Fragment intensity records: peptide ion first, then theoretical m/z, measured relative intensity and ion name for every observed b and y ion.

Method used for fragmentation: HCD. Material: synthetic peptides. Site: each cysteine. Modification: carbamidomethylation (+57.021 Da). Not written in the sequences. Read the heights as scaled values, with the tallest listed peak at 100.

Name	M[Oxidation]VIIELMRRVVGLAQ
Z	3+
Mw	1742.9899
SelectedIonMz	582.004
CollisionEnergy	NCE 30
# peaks
m/z 147.0764 RelativeIntensity 20 id y(1), m/z 218.1135 RelativeIntensity 6 id y(2), m/z 247.1111 RelativeIntensity 9 id b(2), m/z 360.1952 RelativeIntensity 7 id b(3), m/z 571.8450 RelativeIntensity 3 id y(10)^2
m/z 636.3663 RelativeIntensity 7 id y(11)^2, m/z 692.9083 RelativeIntensity 40 id y(12)^2, m/z 749.4503 RelativeIntensity 100 id y(13)^2, m/z 763.9491 RelativeIntensity 6 id b(13)^2, m/z 798.9846 RelativeIntensity 15 id y(14)^2
m/z 799.4677 RelativeIntensity 26 id b(14)^2
END

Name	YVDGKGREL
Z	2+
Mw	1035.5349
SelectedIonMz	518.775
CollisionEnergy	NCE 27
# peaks
m/z 261.1445 RelativeIntensity 2 id y(2), m/z 263.1390 RelativeIntensity 21 id b(2), m/z 330.1954 RelativeIntensity 11 id y(6)^2, m/z 378.1660 RelativeIntensity 8 id b(3), m/z 387.7089 RelativeIntensity 49 id y(7)^2
m/z 437.2431 RelativeIntensity 27 id y(8)^2, m/z 453.2274 RelativeIntensity 4 id b(8)^2, m/z 474.2671 RelativeIntensity 21 id y(4), m/z 602.3621 RelativeIntensity 5 id y(5), m/z 659.3835 RelativeIntensity 32 id y(6)
m/z 774.4105 RelativeIntensity 100 id y(7), m/z 873.4789 RelativeIntensity 7 id y(8)
END

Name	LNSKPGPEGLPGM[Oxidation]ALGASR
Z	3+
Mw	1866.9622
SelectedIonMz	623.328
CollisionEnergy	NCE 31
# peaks
m/z 175.1190 RelativeIntensity 3 id y(1), m/z 228.1343 RelativeIntensity 10 id b(2), m/z 262.1510 RelativeIntensity 2 id y(2), m/z 315.1663 RelativeIntensity 3 id b(3), m/z 333.1881 RelativeIntensity 2 id y(3)
m/z 361.1867 RelativeIntensity 3 id y(7)^2, m/z 390.2096 RelativeIntensity 22 id y(4), m/z 438.2238 RelativeIntensity 100 id y(9)^2, m/z 440.7298 RelativeIntensity 5 id b(9)^2, m/z 443.2613 RelativeIntensity 1 id b(4)
m/z 494.7658 RelativeIntensity 2 id y(10)^2, m/z 497.2718 RelativeIntensity 2 id b(10)^2, m/z 503.2936 RelativeIntensity 16 id y(5), m/z 574.3307 RelativeIntensity 19 id y(6), m/z 587.7979 RelativeIntensity 2 id y(12)^2
m/z 636.3243 RelativeIntensity 2 id y(13)^2, m/z 713.3614 RelativeIntensity 13 id y(15)^2, m/z 721.3661 RelativeIntensity 7 id y(7), m/z 777.4089 RelativeIntensity 2 id y(16)^2, m/z 778.3876 RelativeIntensity 18 id y(8)
m/z 820.9249 RelativeIntensity 4 id y(17)^2, m/z 823.4308 RelativeIntensity 1 id b(8), m/z 875.4404 RelativeIntensity 52 id y(9), m/z 877.9464 RelativeIntensity 6 id y(18)^2, m/z 880.4523 RelativeIntensity 20 id b(9)
m/z 993.5364 RelativeIntensity 19 id b(10), m/z 1045.5459 RelativeIntensity 2 id y(11), m/z 1425.7155 RelativeIntensity 1 id y(15)
END